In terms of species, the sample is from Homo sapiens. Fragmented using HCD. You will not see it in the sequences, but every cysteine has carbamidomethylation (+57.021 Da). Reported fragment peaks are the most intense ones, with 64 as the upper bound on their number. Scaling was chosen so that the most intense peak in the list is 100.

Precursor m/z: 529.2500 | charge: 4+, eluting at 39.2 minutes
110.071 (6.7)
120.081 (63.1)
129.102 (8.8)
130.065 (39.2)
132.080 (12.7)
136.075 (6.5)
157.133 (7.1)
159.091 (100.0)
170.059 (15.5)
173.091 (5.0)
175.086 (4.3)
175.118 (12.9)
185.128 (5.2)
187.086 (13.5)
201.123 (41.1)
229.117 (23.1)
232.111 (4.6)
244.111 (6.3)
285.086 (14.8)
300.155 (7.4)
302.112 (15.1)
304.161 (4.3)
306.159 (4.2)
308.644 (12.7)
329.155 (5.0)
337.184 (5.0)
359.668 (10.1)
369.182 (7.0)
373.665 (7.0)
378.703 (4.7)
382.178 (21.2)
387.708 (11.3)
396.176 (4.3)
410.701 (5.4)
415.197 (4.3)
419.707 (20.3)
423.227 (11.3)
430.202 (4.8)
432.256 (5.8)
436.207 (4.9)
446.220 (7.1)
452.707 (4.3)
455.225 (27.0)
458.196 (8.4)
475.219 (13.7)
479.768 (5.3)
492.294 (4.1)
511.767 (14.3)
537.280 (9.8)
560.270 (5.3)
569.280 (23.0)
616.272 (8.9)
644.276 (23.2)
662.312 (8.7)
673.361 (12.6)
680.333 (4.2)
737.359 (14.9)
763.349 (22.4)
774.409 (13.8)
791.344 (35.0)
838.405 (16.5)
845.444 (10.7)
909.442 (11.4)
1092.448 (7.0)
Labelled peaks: {"y1 +R": 175.12, "y2 +E": 304.16, "y3 +K": 432.26, "y5 +TM[Oxidation]": 680.33, "y6 +G": 737.36, "y6(2+)": 369.18, "y7 +T": 838.41, "y7(2+)": 419.71, "y8 +A": 909.44, "y8(2+)": 455.23, "y9(2+) +L": 511.77, "y10(2+) +D": 569.28, "y11(2+) +W": 662.31, "b3 +GDR": 329.16, "b4 +E": 458.20, "b5 +W": 644.28, "b6 +F": 791.34, "b6(2+)": 396.18, "b8 +WD": 1092.45, "y6-CH4SO": 673.36, "y6-CH4SO(2+)": 337.18, "y7-CH4SO": 774.41, "y7-CH4SO(2+)": 387.71, "y7-H2O(2+)": 410.70, "y8-CH4SO": 845.44, "y8-CH4SO(2+)": 423.23, "y8-H2O(2+)": 446.22, "y9-CH4SO(2+)": 479.77, "y10-CH4SO(2+)": 537.28, "y10-H2O(2+)": 560.27, "a4": 430.20, "a6": 763.35, "internal-LA-CO": 157.13, "internal-AT": 173.09, "internal-LA": 185.13, "internal-DL-CO": 201.12, "internal-DL": 229.12, "internal-DLA": 300.16, "internal-WD": 302.11, "internal-WDL": 415.20, "imm(F)": 120.08, "imm(W)": 159.09}
Sequence: GDREWFWDLATGTM[Oxidation]KER, firm, 99%
Theoretical neutral mass: 2112.9687 Da | Precursor mass error: +1.0 ppm | Source protein: Hemopexin (HPX, P02790) | Position in protein: 164-180 | Taxon: Homo sapiens | Neutral mass: 2112.971 Da